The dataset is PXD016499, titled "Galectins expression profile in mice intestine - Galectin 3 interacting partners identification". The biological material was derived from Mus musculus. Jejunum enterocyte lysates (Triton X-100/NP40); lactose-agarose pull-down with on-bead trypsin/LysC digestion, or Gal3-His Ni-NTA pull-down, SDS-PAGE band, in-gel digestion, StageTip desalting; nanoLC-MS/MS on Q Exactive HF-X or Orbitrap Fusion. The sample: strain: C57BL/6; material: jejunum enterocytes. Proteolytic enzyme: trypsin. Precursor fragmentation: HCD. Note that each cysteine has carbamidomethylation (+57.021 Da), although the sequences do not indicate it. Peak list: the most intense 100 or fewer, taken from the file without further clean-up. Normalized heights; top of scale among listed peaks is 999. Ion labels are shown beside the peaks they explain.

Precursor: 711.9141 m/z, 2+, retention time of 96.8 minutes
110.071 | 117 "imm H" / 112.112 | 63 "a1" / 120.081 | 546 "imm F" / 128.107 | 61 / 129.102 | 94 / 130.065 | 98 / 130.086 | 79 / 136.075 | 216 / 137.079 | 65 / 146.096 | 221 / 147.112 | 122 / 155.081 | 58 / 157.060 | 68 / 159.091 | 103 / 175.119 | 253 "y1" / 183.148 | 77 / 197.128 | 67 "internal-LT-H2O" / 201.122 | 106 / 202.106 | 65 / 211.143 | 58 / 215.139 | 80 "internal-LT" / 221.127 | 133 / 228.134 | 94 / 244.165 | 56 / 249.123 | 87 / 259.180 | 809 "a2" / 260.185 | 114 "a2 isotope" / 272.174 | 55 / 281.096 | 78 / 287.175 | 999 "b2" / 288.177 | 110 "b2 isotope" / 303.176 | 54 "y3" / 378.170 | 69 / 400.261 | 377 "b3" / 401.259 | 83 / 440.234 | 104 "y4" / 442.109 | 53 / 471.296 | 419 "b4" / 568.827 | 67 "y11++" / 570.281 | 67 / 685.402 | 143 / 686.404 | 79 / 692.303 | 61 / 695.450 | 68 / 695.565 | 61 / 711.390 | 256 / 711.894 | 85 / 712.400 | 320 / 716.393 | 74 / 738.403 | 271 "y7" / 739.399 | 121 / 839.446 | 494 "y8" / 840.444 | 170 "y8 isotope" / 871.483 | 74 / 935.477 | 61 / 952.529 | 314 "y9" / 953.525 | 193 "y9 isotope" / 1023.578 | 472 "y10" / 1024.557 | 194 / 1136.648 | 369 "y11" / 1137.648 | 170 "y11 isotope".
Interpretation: [Delta:H(2)C(2)]-LFIALTGLQHAGR
Confidence in the match: 0.85
Other possibilities: other (prob. 0.15)
Mods: an acetaldehyde adduct on the N-terminus
Calculated mass: 1421.8143 Da
Error: -0.5 ppm
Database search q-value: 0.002
Protein's organism: Mus musculus
Order taken from the database: L1-F2, G7-Q9, A11-G12